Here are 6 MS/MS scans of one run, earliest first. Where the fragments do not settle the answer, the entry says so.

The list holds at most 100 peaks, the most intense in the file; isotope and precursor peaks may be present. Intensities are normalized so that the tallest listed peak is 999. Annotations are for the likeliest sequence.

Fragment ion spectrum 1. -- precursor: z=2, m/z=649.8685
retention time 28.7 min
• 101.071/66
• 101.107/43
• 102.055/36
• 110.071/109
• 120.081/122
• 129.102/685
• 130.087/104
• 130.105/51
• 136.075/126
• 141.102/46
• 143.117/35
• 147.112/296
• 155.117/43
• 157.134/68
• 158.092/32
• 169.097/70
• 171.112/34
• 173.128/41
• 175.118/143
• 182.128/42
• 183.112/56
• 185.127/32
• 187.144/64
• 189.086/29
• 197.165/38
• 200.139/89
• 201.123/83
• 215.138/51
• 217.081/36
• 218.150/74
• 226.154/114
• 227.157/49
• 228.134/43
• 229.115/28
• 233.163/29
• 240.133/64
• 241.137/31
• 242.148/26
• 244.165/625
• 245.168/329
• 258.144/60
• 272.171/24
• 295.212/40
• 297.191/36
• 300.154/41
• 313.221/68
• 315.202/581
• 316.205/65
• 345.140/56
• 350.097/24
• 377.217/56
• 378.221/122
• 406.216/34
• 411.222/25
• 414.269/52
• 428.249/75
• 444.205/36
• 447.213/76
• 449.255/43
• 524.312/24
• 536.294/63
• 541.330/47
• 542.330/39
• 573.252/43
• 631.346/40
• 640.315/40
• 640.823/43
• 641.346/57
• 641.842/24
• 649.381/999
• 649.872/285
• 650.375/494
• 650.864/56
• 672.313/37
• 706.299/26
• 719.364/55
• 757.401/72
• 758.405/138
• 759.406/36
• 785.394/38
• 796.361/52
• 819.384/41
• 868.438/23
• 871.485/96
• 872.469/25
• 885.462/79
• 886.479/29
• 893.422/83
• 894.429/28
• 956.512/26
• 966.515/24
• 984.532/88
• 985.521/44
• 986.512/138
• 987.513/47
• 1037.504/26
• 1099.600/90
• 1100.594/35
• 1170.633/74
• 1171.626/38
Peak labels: nothing assigned
Proposed sequence: unidentified
Precursor neutral mass: 1297.722 Da

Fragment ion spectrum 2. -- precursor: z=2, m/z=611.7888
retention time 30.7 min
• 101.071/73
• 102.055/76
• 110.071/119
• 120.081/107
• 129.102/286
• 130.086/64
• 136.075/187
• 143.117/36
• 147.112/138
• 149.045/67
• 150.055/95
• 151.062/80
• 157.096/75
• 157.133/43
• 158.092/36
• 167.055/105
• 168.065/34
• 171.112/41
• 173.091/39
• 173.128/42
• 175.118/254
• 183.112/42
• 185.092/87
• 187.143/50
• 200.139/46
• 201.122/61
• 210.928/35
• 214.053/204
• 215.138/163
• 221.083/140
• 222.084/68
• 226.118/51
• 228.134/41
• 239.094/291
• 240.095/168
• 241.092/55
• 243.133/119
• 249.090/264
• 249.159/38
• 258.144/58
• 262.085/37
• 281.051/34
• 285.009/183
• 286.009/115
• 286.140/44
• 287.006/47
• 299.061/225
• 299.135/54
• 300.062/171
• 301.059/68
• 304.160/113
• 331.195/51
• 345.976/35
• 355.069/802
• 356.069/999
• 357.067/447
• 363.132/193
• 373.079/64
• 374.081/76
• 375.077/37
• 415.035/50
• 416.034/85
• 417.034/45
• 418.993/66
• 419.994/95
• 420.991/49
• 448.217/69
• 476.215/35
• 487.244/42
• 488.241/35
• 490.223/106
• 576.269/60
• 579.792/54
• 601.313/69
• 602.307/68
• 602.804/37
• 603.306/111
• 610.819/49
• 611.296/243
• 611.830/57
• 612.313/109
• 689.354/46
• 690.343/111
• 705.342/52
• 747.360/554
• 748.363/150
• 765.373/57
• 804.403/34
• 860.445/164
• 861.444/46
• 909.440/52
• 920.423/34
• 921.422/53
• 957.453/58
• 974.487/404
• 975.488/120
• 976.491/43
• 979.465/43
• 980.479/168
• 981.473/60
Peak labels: 747.360: y7 | 974.487: y9 | 249.090: b2 | 175.118: y1 | 363.132: b3 | 860.445: y8 | 748.363: y7 isotope | 975.488: y9 isotope | 304.160: y2 | 690.343: y6 | 603.306: y5 | 185.092: b2-CH4SO | 102.055: imm(E) | 448.217: a4 | 957.453: y9-NH3 | 258.144: LGS internal | 299.135: b3-CH4SO | 579.792: precursor-CH4SO++ | 861.444: y8 isotope | 976.491: y9 2nd isotope | 158.092: y1-NH3 | 476.215: b4
Proposed sequence: TM[Oxidation]NLGSVGE[Methyl]ER
Estimated confidence: 50%
Could also be: anything else (prob. 50%)
Precursor neutral mass: 1221.563 Da

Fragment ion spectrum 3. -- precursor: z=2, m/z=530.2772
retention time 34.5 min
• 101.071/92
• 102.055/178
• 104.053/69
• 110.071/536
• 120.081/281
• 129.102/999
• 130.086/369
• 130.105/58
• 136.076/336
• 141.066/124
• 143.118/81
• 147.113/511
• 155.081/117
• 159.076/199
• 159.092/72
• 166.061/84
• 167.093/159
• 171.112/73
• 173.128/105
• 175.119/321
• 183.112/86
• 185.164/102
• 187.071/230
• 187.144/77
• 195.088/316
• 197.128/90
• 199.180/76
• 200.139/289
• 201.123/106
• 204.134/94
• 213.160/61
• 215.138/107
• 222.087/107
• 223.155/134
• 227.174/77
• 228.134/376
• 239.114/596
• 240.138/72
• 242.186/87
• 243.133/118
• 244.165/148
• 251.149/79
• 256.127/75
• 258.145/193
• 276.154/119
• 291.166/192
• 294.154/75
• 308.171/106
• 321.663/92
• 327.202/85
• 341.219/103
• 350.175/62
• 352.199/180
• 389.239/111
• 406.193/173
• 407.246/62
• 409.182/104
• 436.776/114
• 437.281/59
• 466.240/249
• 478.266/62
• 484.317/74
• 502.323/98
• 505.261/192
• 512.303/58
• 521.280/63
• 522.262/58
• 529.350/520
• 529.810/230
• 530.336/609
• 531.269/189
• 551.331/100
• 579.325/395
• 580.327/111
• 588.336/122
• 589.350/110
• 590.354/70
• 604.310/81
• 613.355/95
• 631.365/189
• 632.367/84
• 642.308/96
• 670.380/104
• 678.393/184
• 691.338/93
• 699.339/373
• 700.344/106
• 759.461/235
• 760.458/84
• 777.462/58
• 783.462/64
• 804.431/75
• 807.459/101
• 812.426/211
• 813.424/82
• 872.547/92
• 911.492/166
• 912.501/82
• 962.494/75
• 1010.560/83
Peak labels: 129.102: y1-H2O | 147.113: y1 | 228.134: a3 | 130.086: y1-NH3 | 155.081: b2 | 691.338: y6 | 604.310: y5 | 804.431: y7 | 962.494: y9 | 256.127: b3 | 159.092: imm(W) | 130.105: y1-H2O isotope
Proposed sequence: PGTLSPWSSK
Estimated confidence: 75%
Could also be: anything else (prob. 25%)
Precursor neutral mass: 1058.540 Da

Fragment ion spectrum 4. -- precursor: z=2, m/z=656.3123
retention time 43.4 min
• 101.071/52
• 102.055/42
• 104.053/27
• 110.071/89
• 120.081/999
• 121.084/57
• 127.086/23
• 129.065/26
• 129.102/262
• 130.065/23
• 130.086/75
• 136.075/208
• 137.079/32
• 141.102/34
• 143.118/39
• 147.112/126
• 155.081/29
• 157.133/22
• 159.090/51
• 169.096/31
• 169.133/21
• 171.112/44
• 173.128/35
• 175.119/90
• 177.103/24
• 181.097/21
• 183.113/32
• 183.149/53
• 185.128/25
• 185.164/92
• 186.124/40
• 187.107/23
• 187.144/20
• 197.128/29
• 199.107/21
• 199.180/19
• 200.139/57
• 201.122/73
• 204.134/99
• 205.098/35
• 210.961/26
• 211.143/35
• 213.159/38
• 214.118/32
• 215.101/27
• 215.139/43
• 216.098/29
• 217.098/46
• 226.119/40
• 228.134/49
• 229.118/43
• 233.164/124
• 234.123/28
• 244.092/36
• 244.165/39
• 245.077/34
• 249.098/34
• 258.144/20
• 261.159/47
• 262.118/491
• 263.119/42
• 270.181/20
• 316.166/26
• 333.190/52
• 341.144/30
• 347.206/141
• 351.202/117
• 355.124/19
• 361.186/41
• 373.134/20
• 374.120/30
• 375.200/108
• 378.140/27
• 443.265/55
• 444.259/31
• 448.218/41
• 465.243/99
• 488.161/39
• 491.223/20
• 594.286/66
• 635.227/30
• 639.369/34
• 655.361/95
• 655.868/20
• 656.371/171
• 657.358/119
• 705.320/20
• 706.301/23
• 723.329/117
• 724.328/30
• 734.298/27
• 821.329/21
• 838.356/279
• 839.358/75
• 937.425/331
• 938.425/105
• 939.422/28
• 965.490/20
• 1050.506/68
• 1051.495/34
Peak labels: 120.081: imm(F) | 262.118: b3 | 937.425: y8 | 838.356: y7 | 129.102: y1-H2O | 347.206: a4 | 147.112: y1 | 233.164: FI-CO internal | 351.202: y3 | 723.329: y6 | 375.200: b4 | 938.425: y8 isotope | 204.134: y2 | 465.243: y4 | 185.164: IV-CO internal | 130.086: y1-NH3 | 839.358: y7 isotope | 1050.506: y9 | 594.286: y5 | 121.084: imm(F) isotope | 333.190: y3-H2O | 261.159: FI internal | 263.119: b3 isotope | 102.055: imm(E) | 448.218: y4-NH3 | 186.124: y2-H2O | 488.161: DEEN internal | 213.159: IV internal | 244.092: EN internal | 205.098: GF internal | 245.077: DE internal | 724.328: y6 isotope | 374.120: DEE internal | 216.098: EN-CO internal | 234.123: a3 | 939.422: y8 2nd isotope | 215.101: VD internal | 177.103: GF-CO internal | 187.107: y2-NH3 | 706.301: y6-NH3 | 821.329: y7-NH3 | 705.320: y6-H2O | 373.134: EEN internal | 355.124: EEN-H2O internal
Proposed sequence: GGFIVDEENFGK
Estimated confidence: 99%
Precursor mass error: -3.2 ppm
Intensity explained: 65%
Precursor neutral mass: 1310.610 Da

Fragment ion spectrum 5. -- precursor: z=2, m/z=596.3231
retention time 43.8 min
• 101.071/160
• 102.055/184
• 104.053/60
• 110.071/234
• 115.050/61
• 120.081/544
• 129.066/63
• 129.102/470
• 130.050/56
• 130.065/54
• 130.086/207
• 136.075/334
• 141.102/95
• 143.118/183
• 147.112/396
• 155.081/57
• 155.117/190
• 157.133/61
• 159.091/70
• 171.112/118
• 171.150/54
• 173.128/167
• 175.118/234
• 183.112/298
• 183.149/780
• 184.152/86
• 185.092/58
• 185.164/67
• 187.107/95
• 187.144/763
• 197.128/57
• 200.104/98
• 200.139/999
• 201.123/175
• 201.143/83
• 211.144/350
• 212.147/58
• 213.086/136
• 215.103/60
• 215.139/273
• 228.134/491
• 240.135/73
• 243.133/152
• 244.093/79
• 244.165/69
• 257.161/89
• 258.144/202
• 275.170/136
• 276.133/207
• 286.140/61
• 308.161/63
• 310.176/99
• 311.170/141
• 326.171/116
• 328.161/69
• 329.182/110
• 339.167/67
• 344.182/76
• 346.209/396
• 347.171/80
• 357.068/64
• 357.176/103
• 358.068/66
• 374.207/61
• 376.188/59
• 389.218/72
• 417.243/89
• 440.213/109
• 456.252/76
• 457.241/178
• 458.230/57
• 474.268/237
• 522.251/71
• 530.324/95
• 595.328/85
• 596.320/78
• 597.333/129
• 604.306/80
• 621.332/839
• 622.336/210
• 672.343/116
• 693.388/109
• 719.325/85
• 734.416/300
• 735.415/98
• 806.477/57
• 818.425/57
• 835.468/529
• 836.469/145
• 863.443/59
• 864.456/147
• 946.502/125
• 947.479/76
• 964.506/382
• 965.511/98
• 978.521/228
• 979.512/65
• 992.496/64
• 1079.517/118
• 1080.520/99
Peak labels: nothing assigned
Proposed sequence: no peptide assigned
Precursor neutral mass: 1190.632 Da

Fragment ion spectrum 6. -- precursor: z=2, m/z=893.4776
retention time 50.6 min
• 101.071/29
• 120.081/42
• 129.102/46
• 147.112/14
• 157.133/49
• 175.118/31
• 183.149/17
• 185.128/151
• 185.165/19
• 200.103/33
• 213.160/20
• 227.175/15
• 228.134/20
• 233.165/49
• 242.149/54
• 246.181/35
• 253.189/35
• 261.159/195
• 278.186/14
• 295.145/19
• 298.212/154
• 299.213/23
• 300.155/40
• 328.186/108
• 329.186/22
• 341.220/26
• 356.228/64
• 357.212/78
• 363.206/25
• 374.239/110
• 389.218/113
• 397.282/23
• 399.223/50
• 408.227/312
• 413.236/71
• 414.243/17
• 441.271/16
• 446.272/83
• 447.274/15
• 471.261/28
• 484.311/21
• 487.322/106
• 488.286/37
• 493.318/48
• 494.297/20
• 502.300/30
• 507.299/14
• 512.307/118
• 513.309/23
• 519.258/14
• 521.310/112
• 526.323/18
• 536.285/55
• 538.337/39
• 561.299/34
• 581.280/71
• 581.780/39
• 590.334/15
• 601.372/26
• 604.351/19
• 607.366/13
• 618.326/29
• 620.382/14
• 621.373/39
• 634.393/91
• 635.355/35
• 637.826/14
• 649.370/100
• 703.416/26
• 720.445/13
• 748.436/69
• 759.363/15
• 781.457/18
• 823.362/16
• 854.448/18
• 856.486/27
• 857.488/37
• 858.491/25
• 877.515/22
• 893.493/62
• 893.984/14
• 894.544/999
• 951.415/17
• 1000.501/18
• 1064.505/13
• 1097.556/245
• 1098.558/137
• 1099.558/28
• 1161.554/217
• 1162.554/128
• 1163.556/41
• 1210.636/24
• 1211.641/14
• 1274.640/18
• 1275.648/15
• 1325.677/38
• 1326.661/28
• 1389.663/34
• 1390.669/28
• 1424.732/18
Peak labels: 1097.556: y10-CH4SO | 1161.554: y10 | 298.212: b3 | 185.128: b2 | 1098.558: y10-CH4SO isotope | 1162.554: y10 isotope | 512.307: b5 | 328.186: IVD internal | 581.280: y10++ | 157.133: a2 | 1163.556: y10 2nd isotope | 581.780: y10++ isotope | 561.299: y5 | 1389.663: y12 | 175.118: y1 | 101.071: imm(Q) | 1390.669: y12 isotope | 1099.558: y10-CH4SO 2nd isotope | 1210.636: y11-CH4SO | 397.282: b4 | 513.309: b5 isotope | 299.213: b3 isotope | 329.186: IVD internal isotope | 484.311: a5 | 494.297: b5-H2O | 1424.732: y13-CH4SO | 1274.640: y11 | 1000.501: y9-CH4SO | 951.415: y8 | 414.243: y4-H2O | 441.271: LIVD internal | 823.362: y7 | 759.363: y7-CH4SO | 1275.648: y11 isotope | 637.826: y11++ | 1211.641: y11-CH4SO isotope | 1064.505: y9
Proposed sequence: ALIVDIPLQM[Oxidation]DD[Methyl]GSIR
Estimated confidence: 55%
Could also be: ALIVDIPLQM[Oxidation]DDGSIR[Methyl] (prob. 15%); anything else (prob. 30%)
The peaks do not settle the modification site.
Precursor neutral mass: 1784.941 Da

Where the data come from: For digestion, trypsin was used. Instrument | Q Exactive HF.